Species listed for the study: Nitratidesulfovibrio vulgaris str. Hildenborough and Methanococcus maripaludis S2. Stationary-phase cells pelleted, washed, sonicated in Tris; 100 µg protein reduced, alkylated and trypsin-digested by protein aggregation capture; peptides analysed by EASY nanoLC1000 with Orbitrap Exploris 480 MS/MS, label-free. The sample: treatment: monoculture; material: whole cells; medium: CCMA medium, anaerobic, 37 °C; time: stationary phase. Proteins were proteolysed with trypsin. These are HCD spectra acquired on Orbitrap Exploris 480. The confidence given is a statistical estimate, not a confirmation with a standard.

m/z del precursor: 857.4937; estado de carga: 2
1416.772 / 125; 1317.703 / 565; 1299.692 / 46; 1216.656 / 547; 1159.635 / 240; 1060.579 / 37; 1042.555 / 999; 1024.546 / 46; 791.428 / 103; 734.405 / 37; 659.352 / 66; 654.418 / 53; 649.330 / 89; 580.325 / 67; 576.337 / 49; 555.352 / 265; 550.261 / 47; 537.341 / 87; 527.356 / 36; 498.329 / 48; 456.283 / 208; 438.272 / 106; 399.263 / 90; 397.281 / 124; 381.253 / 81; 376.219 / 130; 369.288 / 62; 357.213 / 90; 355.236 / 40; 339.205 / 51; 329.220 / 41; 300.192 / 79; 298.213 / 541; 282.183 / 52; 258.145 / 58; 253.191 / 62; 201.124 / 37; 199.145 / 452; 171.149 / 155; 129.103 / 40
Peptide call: VVVVTGVP[Oxidation]GVGGTTVTQK
Match confidence: 70%
Close rivals: -
Measured neutral mass: 1712.973 Da
Identified fragments: 129.10 = y1-H2O, 171.15 = a2, 199.15 = b2, 201.12 = internal VT, 258.15 = y2-NH3, 282.18 = internal VVT-H2O, 298.21 = b3, 300.19 = internal VVT, 357.21 = internal VVTG, 369.29 = a4, 376.22 = y3, 397.28 = b4, 399.26 = internal VVVT, 498.33 = b5, 527.36 = a6, 537.34 = b6-H2O, 555.35 = b6, 576.34 = y5, 580.33 = y12 2+, 654.42 = b7, 659.35 = y14 2+, 734.41 = y7, 791.43 = y8, 1042.56 = y11-H2O, 1159.64 = y12, 1216.66 = y13, 1299.69 = y14-H2O, 1317.70 = y14, 1416.77 = y15